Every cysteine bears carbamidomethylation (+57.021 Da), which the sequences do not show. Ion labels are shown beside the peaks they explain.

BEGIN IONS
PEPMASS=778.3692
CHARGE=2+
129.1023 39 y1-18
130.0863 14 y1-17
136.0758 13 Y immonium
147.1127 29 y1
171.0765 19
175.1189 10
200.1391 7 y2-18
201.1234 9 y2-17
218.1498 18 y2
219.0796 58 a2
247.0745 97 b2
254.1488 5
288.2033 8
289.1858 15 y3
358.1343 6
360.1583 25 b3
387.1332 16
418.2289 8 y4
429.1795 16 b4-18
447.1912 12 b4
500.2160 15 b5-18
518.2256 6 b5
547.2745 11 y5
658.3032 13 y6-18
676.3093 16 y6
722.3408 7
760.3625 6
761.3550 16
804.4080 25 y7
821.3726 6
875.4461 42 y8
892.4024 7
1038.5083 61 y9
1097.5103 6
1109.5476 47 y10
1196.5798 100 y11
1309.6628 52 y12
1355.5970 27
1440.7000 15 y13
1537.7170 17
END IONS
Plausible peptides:
1. DMLSAYAKEEEAAK (firm, 99%)
Molecular formula: C66H106N16O25S; Calculated mass: 1554.7236 Da; Precursor mass error: +0.2 ppm; Matched intensity: 83%; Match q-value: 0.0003; From protein: Ribosomal protein L19 (NEMVEDRAFT_v1g248539, A7T1P0); Position in protein: 183-196; Neutral mass: 1554.724 Da

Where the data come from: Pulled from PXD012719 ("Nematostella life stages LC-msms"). The sample originates from Nematostella vectensis. Proteolytic enzyme: trypsin. The measurements were made on Q Exactive. Note that fragments of known charge are reported as if singly charged.